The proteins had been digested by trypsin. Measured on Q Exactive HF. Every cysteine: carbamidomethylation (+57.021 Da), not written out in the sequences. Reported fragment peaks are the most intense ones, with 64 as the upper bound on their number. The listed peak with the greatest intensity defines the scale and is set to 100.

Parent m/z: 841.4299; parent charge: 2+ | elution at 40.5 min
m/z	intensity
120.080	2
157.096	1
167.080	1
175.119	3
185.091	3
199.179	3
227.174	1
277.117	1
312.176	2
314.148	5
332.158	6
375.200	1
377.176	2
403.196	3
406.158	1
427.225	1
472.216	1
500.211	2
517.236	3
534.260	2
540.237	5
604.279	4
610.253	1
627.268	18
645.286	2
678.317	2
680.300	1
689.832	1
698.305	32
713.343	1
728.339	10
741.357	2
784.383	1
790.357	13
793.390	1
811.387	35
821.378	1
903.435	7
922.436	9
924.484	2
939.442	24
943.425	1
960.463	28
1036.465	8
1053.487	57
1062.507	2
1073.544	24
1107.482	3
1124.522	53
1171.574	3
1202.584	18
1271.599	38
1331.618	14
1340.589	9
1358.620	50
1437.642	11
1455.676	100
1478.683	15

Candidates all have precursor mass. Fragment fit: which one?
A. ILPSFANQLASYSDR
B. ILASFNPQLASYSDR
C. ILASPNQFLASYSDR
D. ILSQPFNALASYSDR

A
In terms of matched b and y ions, the counts are 14 for A, 10 for B, 9 for C and 9 for D.

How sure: secure, 99%
Explained peaks: 1455.68 -> y13, 1053.49 -> y9, 1124.52 -> y10, 1358.62 -> y12, 1271.60 -> y11, 811.39 -> y7, 698.31 -> y6, 939.44 -> y8, 627.27 -> y5, 728.34 -> y13²⁺, 1036.47 -> y9-NH3, 332.16 -> int. PSF, 540.24 -> y4, 314.15 -> int. PSF-H2O, 403.20 -> int. PSFA, 175.12 -> y1, 517.24 -> int. PSFAN, 185.09 -> int. PS, 199.18 -> a2, 377.18 -> y3, 120.08 -> immonium F, 680.30 -> y6-H2O, 227.17 -> b2, 167.08 -> int. PS-H2O, 157.10 -> int. PS-CO, 427.23 -> int. ANQL